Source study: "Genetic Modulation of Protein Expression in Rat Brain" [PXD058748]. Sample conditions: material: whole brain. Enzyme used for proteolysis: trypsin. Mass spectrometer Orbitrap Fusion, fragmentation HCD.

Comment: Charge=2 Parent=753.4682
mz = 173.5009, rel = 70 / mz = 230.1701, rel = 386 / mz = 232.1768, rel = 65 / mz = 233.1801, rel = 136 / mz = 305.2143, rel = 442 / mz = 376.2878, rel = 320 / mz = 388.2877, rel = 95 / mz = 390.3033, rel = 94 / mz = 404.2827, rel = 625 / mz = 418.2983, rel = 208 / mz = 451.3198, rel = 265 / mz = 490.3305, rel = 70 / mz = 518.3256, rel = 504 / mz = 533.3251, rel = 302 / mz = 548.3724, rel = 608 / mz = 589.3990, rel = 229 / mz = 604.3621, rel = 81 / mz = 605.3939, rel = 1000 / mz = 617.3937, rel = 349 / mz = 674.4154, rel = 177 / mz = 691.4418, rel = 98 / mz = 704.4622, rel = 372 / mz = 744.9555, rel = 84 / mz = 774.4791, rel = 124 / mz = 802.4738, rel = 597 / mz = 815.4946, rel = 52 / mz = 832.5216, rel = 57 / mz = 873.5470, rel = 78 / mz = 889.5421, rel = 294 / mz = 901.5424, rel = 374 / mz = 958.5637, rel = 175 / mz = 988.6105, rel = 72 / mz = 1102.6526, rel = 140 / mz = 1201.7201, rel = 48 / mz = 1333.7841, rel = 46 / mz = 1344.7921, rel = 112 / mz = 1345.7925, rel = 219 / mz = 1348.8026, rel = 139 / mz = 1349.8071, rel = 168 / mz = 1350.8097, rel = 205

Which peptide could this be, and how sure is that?
(tmtpro)-VNVGQVGPK(tmtpro)
P(correct): 99%

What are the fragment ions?
305.2143	intact tag
376.2878	a1
404.2827	b1
451.3198	y1
490.3305	a2
518.3256	b2
548.3724	y2
589.3990	a3
605.3939	y3
617.3937	b3
674.4154	b4
704.4622	y4
744.9555	prec-NH3²⁺
774.4791	a5
802.4738	b5
815.4946	y5-NH3
832.5216	y5
873.5470	a6
889.5421	y6
901.5424	b6
958.5637	b7
988.6105	y7
1102.6526	y8

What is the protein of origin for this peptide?
Thrombospondin type-1 domain-containing protein 7A (Thsd7a, F1MA97), residues 731 to 739.

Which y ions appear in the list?
y1, y2, y3, y4, y5, y6, y7 and y8.

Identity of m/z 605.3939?
m/z 605.3939 = y3; the last 3 residues (GPK), charge 1+.

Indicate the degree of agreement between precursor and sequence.
Error in ppm: -0.3 (calculated m/z 753.4684).